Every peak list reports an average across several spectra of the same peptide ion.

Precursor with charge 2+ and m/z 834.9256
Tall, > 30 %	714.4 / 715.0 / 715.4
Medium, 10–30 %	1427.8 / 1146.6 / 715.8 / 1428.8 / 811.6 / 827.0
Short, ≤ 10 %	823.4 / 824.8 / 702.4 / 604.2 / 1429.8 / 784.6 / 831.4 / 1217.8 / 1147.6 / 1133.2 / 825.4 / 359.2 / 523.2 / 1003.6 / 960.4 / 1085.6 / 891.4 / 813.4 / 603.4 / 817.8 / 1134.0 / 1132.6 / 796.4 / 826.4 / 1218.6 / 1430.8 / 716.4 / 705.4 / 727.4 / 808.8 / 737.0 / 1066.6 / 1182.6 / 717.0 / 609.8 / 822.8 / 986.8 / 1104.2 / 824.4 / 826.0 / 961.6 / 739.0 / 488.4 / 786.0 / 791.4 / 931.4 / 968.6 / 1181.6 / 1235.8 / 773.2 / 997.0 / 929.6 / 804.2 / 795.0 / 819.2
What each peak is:
y3	359.2
y4	488.4
y5	603.4
y6	702.4
y7	831.4
y8	960.4
y10	1146.6
y13	1427.8
y13^2+	714.4
b5	523.2
b10	1066.6
b11	1181.6
y7-H2O	813.4
y8 isotope	961.6
y10 isotope	1147.6
y13 isotope	1428.8
Possible peptides: {"LQPIAGEEEVDEALR": "99%"}
Calculated mass: 1667.8366 Da
Share of listed intensity explained: 40%
Bond coverage: 8 of 14
Residues whose order the peaks leave open: L1-Q2, P3-A5, G6-E7, A13-R15

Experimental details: The sample is from Danio rerio. Acquired with CID fragmentation. The fragment scans are low resolution (about ±0.5 m/z).